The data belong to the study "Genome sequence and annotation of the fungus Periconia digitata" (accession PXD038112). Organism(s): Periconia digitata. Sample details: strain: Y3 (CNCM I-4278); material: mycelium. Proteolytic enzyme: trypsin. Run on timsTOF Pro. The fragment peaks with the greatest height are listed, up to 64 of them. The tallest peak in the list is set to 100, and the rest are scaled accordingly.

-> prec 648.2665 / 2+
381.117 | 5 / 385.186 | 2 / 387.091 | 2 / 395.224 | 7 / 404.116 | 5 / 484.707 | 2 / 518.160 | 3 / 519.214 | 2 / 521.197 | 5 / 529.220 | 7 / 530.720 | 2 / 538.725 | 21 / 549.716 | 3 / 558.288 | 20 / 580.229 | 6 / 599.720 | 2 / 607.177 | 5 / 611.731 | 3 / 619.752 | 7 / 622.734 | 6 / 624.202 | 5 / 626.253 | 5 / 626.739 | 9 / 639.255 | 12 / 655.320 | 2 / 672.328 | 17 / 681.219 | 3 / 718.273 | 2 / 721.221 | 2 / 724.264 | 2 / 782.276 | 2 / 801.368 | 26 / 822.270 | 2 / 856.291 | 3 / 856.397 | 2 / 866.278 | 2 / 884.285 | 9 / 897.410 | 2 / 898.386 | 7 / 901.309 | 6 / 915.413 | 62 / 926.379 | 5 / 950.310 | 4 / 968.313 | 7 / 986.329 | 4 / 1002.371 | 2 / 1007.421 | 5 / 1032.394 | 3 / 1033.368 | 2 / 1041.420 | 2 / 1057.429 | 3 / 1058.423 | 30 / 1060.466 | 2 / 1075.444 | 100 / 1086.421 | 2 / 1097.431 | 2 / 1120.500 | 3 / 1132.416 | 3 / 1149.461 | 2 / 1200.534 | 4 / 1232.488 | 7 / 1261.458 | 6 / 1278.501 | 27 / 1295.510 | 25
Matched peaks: 395.224 y(3)+; 558.288 y(4)+; 672.328 y(5)+; 801.368 y(6)+; 915.413 y(7)+; 1075.444 y(8)+; 619.752 y(9)++; 381.117 b(3)+; 624.202 b(5)+; 901.309 b(7)+; 897.410 y(7)-H2O+; 898.386 y(7)-NH3+; 1057.429 y(8)-H2O+; 1058.423 y(8)-NH3+; 529.220 y(8)-H2O++; 607.177 b(5)-NH3+; 721.221 b(6)-NH3+; 884.285 b(7)-NH3+; 639.255 prec-H2O++; 518.160 int(C(+57.02)NEN); 521.197 int(NENY)
Assignment: GYC(+57.02)NENYTFK
Match confidence: confident
Elemental formula: C57H78N14O19S
Calculated monoisotopic mass: 1294.5288 Da
Precursor mass error: -8.0 ppm
Explained intensity: 62%
Cleavages seen: 7 of 9
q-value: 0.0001
Protein: FAD-binding domain-containing protein (PDIGIT_LOCUS2288, A0A9W4XEU3)
Residues: 94-103
Species: Periconia digitata